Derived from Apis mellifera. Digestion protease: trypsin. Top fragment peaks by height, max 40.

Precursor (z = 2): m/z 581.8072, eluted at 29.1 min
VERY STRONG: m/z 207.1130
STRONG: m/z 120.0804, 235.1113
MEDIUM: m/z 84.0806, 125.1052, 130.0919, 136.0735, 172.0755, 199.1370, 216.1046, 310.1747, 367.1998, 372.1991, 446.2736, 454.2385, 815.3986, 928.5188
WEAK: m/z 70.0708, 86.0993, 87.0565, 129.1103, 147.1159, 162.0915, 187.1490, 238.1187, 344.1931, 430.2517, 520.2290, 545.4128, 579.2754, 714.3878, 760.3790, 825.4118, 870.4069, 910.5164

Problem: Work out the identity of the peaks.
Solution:
147.1159 → y1 +K
310.1747 → y2 +Y
367.1998 → y3 +G
454.2385 → y4 +S
714.3878 → y6 +FL
815.3986 → y7 +T
928.5188 → y8 +L
235.1113 → b2 +SF
130.0919 → y1-NH3
910.5164 → y8-H2O
207.1130 → a2
84.0806 → K-NH3 immonium
86.0993 → L/I immonium
120.0804 → F immonium
136.0735 → Y immonium

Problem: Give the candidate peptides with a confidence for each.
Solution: SFLTFLSGYK, probability 0.99